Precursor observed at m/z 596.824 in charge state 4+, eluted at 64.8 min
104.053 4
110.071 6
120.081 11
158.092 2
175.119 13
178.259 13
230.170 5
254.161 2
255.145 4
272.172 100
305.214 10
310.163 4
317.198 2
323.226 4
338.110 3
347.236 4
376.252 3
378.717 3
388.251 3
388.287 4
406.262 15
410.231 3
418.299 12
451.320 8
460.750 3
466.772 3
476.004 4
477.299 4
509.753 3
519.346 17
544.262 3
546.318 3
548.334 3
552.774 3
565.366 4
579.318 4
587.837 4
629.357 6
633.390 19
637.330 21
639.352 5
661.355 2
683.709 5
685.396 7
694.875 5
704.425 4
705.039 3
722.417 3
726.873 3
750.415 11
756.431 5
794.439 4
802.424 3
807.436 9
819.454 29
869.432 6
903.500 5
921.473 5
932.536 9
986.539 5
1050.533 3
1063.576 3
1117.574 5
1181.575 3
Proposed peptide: [+304.2071]-TLNADLMM[+15.9949]FAHK[+304.2071]DPR
Assignment confidence: 98%
Chemical formula: C92[13C]14H172N24[15N]4O29S2; Cleavages seen: 10 of 14; Protein: Laminin subunit alpha-2 (Lama2, Q60675); Protein positions: 246-260; Measured neutral mass: 2383.267 Da
What each peak is:
- 175.119: y1
- 272.172: y2
- 587.837: y7(2+)
- 661.355: y8(2+)
- 726.873: y9(2+)
- 406.262: b1
- 519.346: b2
- 633.390: b3
- 704.425: b4
- 819.454: b5
- 932.536: b6
- 1063.576: b7
- 705.039: b13(3+)
- 158.092: y1-17
- 254.161: y2-18
- 255.145: y2-17
- 579.318: y7-17(2+)
- 629.357: y8-64(2+)
- 694.875: y9-64(2+)
- 802.424: b5-17
- 548.334: internal-K[+304.2071]D
- 685.396: internal-HK[+304.2071]D
- 756.431: internal-AHK[+304.2071]D
- 104.053: imm. M
- 110.071: imm. H
- 120.081: imm. F
- 305.214: intact tag

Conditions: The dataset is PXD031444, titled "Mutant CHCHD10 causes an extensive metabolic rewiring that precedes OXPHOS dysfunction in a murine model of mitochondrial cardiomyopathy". The biological material was derived from Mus musculus. Protease used: trypsin. Mass spectrometer Orbitrap Fusion Lumos, fragmentation HCD.